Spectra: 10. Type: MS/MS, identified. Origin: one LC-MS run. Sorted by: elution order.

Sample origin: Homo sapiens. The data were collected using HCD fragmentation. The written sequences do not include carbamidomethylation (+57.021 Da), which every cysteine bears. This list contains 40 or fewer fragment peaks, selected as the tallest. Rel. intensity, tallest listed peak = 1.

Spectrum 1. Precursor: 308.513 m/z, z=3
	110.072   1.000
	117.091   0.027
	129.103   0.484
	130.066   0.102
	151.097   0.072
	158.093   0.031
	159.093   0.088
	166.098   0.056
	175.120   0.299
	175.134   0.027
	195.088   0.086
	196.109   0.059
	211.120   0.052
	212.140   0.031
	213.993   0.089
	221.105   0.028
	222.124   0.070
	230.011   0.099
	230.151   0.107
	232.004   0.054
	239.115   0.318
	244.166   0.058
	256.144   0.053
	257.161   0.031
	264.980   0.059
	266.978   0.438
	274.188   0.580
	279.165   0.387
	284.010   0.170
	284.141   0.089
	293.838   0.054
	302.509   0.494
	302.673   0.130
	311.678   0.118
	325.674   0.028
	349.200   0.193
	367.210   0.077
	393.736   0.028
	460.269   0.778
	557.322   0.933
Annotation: 110.072 (Imm-H), 158.093 (y(1)-NH3), 159.093 (Imm-W), 175.120 (y(1)), 211.120 (a(2)), 212.140 (TK-H2O internal), 221.105 (b(2)-H2O), 222.124 (y(3)-NH3 2+), 230.151 (TK internal), 239.115 (b(2)), 256.144 (PW-CO internal), 257.161 (y(2)-NH3), 274.188 (y(2)), 279.165 (y(4) 2+), 284.141 (PW internal), 302.509 (prec-H2O 3+), 325.674 (b(5) 2+), 349.200 (b(3)-H2O), 367.210 (b(3)), 393.736 (y(6) 2+), 460.269 (y(3)), 557.322 (y(4))
Sequence: HTKPWVR, 0.99
Elemental formula: C43H66N14O9 | From protein: Betaine--homocysteine S-methyltransferase 1 (BHMT, Q93088) | Precursor neutral mass: 922.517 Da

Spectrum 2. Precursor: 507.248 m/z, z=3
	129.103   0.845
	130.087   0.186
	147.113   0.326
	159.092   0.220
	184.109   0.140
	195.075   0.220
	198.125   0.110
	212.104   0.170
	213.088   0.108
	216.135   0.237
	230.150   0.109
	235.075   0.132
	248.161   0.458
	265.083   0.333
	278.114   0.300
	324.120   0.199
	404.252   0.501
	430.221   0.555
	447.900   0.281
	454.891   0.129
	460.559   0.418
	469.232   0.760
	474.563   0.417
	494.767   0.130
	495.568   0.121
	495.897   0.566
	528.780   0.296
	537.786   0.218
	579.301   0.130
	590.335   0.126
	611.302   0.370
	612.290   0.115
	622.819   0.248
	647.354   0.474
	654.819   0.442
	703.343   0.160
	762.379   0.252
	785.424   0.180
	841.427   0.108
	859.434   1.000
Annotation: 129.103 (y(1)-H2O), 130.087 (y(1)-NH3), 147.113 (y(1)), 159.092 (Imm-W), 184.109 (a(2)), 195.075 (b(2)-NH3), 198.125 (SK-H2O internal), 212.104 (b(2)), 213.088 (PD internal), 216.135 (SK internal), 230.150 (y(2)-H2O), 235.075 (SM[+15.9949] internal), 248.161 (y(2)), 404.252 (y(4)), 430.221 (y(8) 2+), 469.232 (y(13) 3+), 528.780 (y(10)-H2O 2+), 537.786 (y(10) 2+), 579.301 (y(11)-CH4SO 2+), 590.335 (y(5)), 611.302 (y(11) 2+), 622.819 (y(12)-CH4SO 2+), 647.354 (y(6)), 654.819 (y(12) 2+), 703.343 (y(13) 2+), 762.379 (y(7)), 841.427 (y(8)-H2O), 859.434 (y(8))
Sequence: NPSM[+15.9949]SKPDGWGVTK, 0.99
Elemental formula: C65H102N18O22S | From protein: Betaine--homocysteine S-methyltransferase 1 (BHMT, Q93088) | Precursor neutral mass: 1518.722 Da

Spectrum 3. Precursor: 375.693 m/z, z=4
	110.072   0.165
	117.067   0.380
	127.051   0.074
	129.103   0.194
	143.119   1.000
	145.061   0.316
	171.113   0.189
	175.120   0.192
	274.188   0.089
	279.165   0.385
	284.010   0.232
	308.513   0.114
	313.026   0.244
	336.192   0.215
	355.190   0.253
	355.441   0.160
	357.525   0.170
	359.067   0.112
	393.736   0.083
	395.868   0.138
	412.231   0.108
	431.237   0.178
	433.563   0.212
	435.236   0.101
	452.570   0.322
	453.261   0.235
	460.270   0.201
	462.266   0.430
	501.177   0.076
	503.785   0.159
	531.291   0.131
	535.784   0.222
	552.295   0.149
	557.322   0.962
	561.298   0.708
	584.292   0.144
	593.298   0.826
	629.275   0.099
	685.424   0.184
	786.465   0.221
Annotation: 110.072 (Imm-H), 117.067 (a(2)), 127.051 (b(2)-H2O), 143.119 (GL-CO internal), 145.061 (b(2)), 171.113 (GL internal), 175.120 (y(1)), 274.188 (y(2)), 279.165 (y(4) 2+), 308.513 (y(7) 3+), 357.525 (y(8) 3+), 393.736 (y(6) 2+), 395.868 (y(9) 3+), 433.563 (y(10) 3+), 452.570 (y(11) 3+), 453.261 (y(7)-H2O 2+), 460.270 (y(3)), 462.266 (y(7) 2+), 501.177 (DM[+15.9949]HT internal), 503.785 (y(8)-CH4SO 2+), 535.784 (y(8) 2+), 557.322 (y(4)), 561.298 (y(9)-CH4SO 2+), 584.292 (y(9)-H2O 2+), 593.298 (y(9) 2+), 685.424 (y(5)), 786.465 (y(6))
Sequence: GSGLDM[+15.9949]HTKPWVR, 0.99
Elemental formula: C65H102N20O19S | From protein: Betaine--homocysteine S-methyltransferase 1 (BHMT, Q93088) | Precursor neutral mass: 1498.743 Da

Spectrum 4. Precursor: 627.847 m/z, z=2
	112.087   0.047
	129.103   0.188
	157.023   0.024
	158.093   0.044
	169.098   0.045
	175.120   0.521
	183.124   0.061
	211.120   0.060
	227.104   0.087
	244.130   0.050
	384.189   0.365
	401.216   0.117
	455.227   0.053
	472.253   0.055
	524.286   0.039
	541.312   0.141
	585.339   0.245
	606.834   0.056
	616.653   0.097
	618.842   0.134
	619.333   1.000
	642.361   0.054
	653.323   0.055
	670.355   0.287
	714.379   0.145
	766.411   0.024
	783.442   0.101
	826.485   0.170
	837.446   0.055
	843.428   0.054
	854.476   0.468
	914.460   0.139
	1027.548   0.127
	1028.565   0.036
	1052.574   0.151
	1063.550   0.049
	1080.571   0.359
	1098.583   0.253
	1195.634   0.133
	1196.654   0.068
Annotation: 112.087 (Imm-R-NH3), 158.093 (y(1)-NH3), 169.098 (AP internal), 175.120 (y(1)), 211.120 (b(2)-NH3), 227.104 (PE internal), 384.189 (y(3)-NH3), 401.216 (y(3)), 455.227 (y(4)-NH3), 472.253 (y(4)), 524.286 (b(5)-NH3), 541.312 (b(5)), 585.339 (y(5)), 618.842 (prec-H2O 2+), 619.333 (prec-NH3 2+), 642.361 (a(6)), 653.323 (b(6)-NH3), 670.355 (b(6)), 714.379 (y(6)), 766.411 (b(7)-NH3), 783.442 (b(7)), 826.485 (a(8)), 837.446 (b(8)-NH3), 843.428 (y(7)), 854.476 (b(8)), 914.460 (y(8)), 1027.548 (y(9)), 1052.574 (a(10)), 1063.550 (b(10)-NH3), 1080.571 (b(10)), 1098.583 (y(10))
Sequence: RAIAEELAPER, 0.99
Elemental formula: C53H91N17O18 | Precursor neutral mass: 1253.679 Da

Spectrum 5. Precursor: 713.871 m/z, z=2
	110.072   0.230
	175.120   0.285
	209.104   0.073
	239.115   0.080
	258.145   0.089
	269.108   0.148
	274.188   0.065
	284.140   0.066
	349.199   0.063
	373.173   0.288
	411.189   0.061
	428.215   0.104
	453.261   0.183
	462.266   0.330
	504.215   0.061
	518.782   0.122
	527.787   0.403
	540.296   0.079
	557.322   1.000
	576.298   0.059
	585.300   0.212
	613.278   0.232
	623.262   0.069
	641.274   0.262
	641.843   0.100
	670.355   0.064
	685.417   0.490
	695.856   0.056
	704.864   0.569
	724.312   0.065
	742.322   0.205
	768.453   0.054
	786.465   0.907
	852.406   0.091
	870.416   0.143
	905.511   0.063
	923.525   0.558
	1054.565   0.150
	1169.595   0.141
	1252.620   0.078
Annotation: 110.072 (Imm-H), 175.120 (y(1)), 239.115 (HT internal), 258.145 (b(3)), 269.108 (MH internal), 274.188 (y(2)), 284.140 (PW internal), 373.173 (b(4)), 453.261 (y(7)-H2O 2+), 462.266 (y(7) 2+), 504.215 (b(5)), 518.782 (y(8)-H2O 2+), 527.787 (y(8) 2+), 540.296 (y(4)-NH3), 557.322 (y(4)), 576.298 (y(9)-H2O 2+), 585.300 (y(9) 2+), 613.278 (a(6)), 623.262 (b(6)-H2O), 641.274 (b(6)), 641.843 (y(10) 2+), 670.355 (y(11) 2+), 685.417 (y(5)), 704.864 (prec-H2O 2+), 724.312 (b(7)-H2O), 742.322 (b(7)), 768.453 (y(6)-H2O), 786.465 (y(6)), 852.406 (b(8)-H2O), 870.416 (b(8)), 905.511 (y(7)-H2O), 923.525 (y(7)), 1054.565 (y(8)), 1169.595 (y(9)), 1252.620 (b(11))
Sequence: SGLDMHTKPWVR, 0.99
Elemental formula: C63H99N19O17S | From protein: Betaine--homocysteine S-methyltransferase 1 (BHMT, Q93088) | Precursor neutral mass: 1425.727 Da

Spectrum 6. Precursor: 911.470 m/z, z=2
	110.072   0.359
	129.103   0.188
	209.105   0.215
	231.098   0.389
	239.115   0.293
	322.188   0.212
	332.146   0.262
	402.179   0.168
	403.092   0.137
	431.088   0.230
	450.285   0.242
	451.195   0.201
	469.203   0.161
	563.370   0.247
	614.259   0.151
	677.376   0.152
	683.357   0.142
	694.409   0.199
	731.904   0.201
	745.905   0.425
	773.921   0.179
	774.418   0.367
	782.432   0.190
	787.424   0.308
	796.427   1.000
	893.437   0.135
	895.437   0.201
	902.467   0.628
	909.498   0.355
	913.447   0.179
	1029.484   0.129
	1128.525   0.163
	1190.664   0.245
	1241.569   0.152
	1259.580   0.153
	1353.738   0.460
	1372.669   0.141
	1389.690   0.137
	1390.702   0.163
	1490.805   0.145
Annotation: 110.072 (Imm-H), 209.105 (AH internal), 231.098 (y(2)), 239.115 (HT internal), 322.188 (AHL internal), 332.146 (y(3)), 402.179 (YHT internal), 450.285 (b(4)), 451.195 (y(4)-H2O), 469.203 (y(4)), 563.370 (b(5)), 614.259 (y(5)-H2O), 677.376 (b(12) 2+), 683.357 (PLAYHT internal), 694.409 (b(6)), 745.905 (b(13) 2+), 787.424 (b(14)-H2O 2+), 796.427 (b(14) 2+), 895.437 (y(8)-H2O), 902.467 (prec-H2O 2+), 909.498 (b(8)), 913.447 (y(8)), 1128.525 (y(10)), 1190.664 (b(11)), 1241.569 (y(11)-H2O), 1259.580 (y(11)), 1353.738 (b(12)), 1372.669 (y(12)), 1490.805 (b(13))
Sequence: LKAHLMSQPLAYHTPD, 0.99
Elemental formula: C82H128N22O23S | From protein: Betaine--homocysteine S-methyltransferase 1 (BHMT, Q93088) | Precursor neutral mass: 1820.925 Da

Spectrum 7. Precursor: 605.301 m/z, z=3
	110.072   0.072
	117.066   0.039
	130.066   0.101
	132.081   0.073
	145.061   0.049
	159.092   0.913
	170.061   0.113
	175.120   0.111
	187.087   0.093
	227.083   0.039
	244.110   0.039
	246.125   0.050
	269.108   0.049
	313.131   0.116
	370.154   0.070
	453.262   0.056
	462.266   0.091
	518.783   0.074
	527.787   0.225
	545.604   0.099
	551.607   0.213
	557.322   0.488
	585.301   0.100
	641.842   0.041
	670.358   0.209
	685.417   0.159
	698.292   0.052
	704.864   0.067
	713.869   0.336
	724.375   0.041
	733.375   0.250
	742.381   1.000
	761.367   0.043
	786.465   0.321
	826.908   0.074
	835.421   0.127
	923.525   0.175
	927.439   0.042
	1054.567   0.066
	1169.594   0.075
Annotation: 110.072 (Imm-H), 117.066 (a(2)), 145.061 (b(2)), 159.092 (Imm-W), 175.120 (y(1)), 244.110 (WG internal), 269.108 (MH internal), 313.131 (b(3)-H2O), 370.154 (b(4)-H2O), 453.262 (y(7)-H2O 2+), 462.266 (y(7) 2+), 518.783 (y(8)-H2O 2+), 527.787 (y(8) 2+), 557.322 (y(4)), 585.301 (y(9) 2+), 641.842 (y(10) 2+), 670.358 (y(11) 2+), 685.417 (y(5)), 704.864 (y(12)-H2O 2+), 713.869 (y(12) 2+), 733.375 (y(13)-H2O 2+), 742.381 (y(13) 2+), 786.465 (y(6)), 826.908 (y(14)-NH3 2+), 835.421 (y(14) 2+), 923.525 (y(7)), 1054.567 (y(8)), 1169.594 (y(9))
Sequence: GSWGSGLDMHTKPWVR, 0.99
Elemental formula: C81H120N24O22S | From protein: Betaine--homocysteine S-methyltransferase 1 (BHMT, Q93088) | Precursor neutral mass: 1812.881 Da

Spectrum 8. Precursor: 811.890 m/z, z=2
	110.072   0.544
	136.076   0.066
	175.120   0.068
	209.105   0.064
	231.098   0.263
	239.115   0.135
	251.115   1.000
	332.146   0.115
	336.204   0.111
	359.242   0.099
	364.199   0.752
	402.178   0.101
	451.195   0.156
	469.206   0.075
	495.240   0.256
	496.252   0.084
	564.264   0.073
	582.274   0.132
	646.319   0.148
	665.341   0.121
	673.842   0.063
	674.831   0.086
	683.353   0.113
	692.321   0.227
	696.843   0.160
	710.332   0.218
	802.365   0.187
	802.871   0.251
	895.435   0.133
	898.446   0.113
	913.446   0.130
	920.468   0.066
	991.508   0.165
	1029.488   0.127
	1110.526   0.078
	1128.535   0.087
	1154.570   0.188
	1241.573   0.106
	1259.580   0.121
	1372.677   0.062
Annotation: 110.072 (Imm-H), 136.076 (Imm-Y), 231.098 (y(2)), 239.115 (HT internal), 251.115 (b(2)), 332.146 (y(3)), 336.204 (a(3)), 364.199 (b(3)), 402.178 (YHT internal), 451.195 (y(4)-H2O), 469.206 (y(4)), 495.240 (b(4)), 496.252 (b(9) 2+), 564.264 (b(5)-H2O), 582.274 (b(5)), 646.319 (b(11) 2+), 683.353 (PLAYHT internal), 692.321 (b(6)-H2O), 696.843 (b(12) 2+), 710.332 (b(6)), 895.435 (y(8)-H2O), 913.446 (y(8)), 920.468 (b(8)), 991.508 (b(9)), 1110.526 (y(10)-H2O), 1128.535 (y(10)), 1154.570 (b(10)), 1241.573 (y(11)-H2O), 1259.580 (y(11))
Sequence: [+42.0106]-AHLMSQPLAYHTPD, 0.99
Elemental formula: C72H107N19O22S | From protein: Betaine--homocysteine S-methyltransferase 1 (BHMT, Q93088) | Precursor neutral mass: 1621.765 Da

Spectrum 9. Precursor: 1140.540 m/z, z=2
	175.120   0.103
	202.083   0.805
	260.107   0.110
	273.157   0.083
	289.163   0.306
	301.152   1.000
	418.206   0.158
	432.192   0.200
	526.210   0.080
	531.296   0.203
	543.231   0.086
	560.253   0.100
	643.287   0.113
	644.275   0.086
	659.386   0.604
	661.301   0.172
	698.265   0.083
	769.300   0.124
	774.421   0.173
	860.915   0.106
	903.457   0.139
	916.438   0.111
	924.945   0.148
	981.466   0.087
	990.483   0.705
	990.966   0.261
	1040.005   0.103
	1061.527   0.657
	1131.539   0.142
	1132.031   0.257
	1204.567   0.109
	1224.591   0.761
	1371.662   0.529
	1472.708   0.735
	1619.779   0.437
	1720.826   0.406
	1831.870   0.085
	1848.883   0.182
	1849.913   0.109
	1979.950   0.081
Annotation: 175.120 (y(1)), 202.083 (b(2)), 260.107 (MQ internal), 273.157 (a(3)), 289.163 (y(2)), 301.152 (b(3)), 418.206 (y(3)), 432.192 (b(4)), 531.296 (y(4)), 543.231 (b(5)-NH3), 560.253 (b(5)), 643.287 (b(6)-H2O), 644.275 (b(6)-NH3), 659.386 (y(5)), 661.301 (b(6)), 774.421 (y(6)), 860.915 (y(14) 2+), 903.457 (y(7)), 916.438 (y(15)-NH3 2+), 924.945 (y(15) 2+), 981.466 (y(16)-H2O 2+), 990.483 (y(8)), 1040.005 (y(17) 2+), 1061.527 (y(9)), 1131.539 (prec-H2O 2+), 1132.031 (prec-NH3 2+), 1224.591 (y(10)), 1371.662 (y(11)), 1472.708 (y(12)), 1619.779 (y(13)), 1720.826 (y(14)), 1831.870 (y(15)-NH3), 1848.883 (y(15))
Sequence: SNVMQTFTFYASEDKLENR, 0.99
Elemental formula: C99H150N26O34S | From protein: Betaine--homocysteine S-methyltransferase 1 (BHMT, Q93088) | Precursor neutral mass: 2279.065 Da

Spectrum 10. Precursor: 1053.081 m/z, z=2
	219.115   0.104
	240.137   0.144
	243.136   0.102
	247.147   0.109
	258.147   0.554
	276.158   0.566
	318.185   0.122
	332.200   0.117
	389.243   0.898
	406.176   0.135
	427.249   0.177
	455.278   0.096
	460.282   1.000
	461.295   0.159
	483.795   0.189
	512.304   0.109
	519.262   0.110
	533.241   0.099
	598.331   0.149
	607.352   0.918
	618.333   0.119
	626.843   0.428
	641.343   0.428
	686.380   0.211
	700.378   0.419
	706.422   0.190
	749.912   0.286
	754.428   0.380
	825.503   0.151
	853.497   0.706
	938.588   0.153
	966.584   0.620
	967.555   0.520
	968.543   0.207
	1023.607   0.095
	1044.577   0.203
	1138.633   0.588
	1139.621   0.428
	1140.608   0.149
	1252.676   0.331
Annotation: 219.115 (FA internal), 243.136 (EI internal), 247.147 (FV internal), 258.147 (y(2)-H2O), 276.158 (y(2)), 318.185 (VFA internal), 332.200 (FAL internal), 389.243 (y(3)), 455.278 (b(4)), 460.282 (y(4)), 512.304 (b(10) 2+), 598.331 (b(12) 2+), 607.352 (y(5)), 618.333 (b(13)-NH3 2+), 626.843 (b(13) 2+), 641.343 (b(6)), 700.378 (b(14) 2+), 706.422 (y(6)), 749.912 (b(15) 2+), 754.428 (b(7)), 825.503 (a(8)), 853.497 (b(8)), 938.588 (a(9)), 966.584 (b(9)), 1023.607 (b(10)), 1044.577 (prec-NH3 2+), 1138.633 (b(11)), 1252.676 (b(13))
Sequence: RLNAGEIVIGDGGFVFALEK, 0.99
Elemental formula: C96H153N25O28 | From protein: Betaine--homocysteine S-methyltransferase 1 (BHMT, Q93088) | Precursor neutral mass: 2104.147 Da